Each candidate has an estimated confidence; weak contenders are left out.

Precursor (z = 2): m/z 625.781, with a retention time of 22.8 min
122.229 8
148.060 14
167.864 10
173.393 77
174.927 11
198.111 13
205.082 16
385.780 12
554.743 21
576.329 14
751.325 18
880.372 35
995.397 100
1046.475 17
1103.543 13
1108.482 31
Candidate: AAIDEKW[Oxidation]ESGE (prob. 0.70)
Observed mass: 1249.547 Da
Assignments:
ion	m/z
y8	995.397
y7	880.372
y9	1108.482
y9++	554.743
y6	751.325
b9	1046.475
y2	205.082
y1	148.060

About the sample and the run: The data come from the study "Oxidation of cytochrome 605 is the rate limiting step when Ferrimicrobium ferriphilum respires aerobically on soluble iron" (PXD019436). Material from Ferrimicrobium acidiphilum DSM 19497 was analysed. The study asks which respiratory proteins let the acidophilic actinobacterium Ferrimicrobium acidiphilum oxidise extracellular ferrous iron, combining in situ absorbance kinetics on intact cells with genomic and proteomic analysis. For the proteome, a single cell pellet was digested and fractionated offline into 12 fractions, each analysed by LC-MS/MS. The sample: run type: fraction series; strain: DSM 19497; material: cells; fraction: basic reverse phase fraction 12. Proteins were cut into peptides with trypsin. Measured on Orbitrap Fusion (HCD).